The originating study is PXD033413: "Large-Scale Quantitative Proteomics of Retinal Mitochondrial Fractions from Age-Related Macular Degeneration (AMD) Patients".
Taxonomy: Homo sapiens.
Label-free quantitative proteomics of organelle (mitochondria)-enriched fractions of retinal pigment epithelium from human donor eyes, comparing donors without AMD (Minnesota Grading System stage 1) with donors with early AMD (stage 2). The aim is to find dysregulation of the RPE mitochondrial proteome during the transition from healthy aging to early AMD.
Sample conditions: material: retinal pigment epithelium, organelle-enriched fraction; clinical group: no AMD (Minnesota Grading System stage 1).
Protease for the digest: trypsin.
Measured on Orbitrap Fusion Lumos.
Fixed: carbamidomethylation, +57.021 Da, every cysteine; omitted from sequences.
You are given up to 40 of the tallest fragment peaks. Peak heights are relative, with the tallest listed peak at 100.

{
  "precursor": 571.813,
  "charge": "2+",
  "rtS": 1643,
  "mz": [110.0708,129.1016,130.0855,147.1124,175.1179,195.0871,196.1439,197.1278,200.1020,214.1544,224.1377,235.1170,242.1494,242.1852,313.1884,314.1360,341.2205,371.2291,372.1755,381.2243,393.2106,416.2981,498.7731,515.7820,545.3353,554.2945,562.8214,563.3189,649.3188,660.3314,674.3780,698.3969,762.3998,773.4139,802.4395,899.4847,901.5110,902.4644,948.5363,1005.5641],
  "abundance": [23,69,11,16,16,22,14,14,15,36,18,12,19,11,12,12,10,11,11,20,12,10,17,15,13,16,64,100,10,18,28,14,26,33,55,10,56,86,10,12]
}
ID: HGHLGFLPHK
Chance of being right: 99%
PTMs: none | Molecular formula: C54H79N17O11 | Theoretical neutral mass: 1141.6145 Da | Explained intensity: 25% | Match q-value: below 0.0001 | Protein: Ribosomal protein uL3-like (RPL3L, Q92901) | Precursor neutral mass: 1141.611 Da | Residues the ladder does not order: H3-L4, G5-F6, P8-H9
What each peak is: 129.10 y1-H2O | 762.40 b7 | 110.07 imm H | 195.09 b2 | 381.22 y3 | 147.11 y1 | 698.40 y6 | 314.14 b3-H2O | 1005.56 y9 | 130.09 y1-NH3 | 948.54 y8 | 649.32 b6
Further peaks fit a co-eluting peptide: QLVQEELRK/2 at m/z 571.83, with 242.15 b2 | 416.30 y3 | 545.34 y4 | 674.38 y5 | 802.44 y6 | 901.51 y7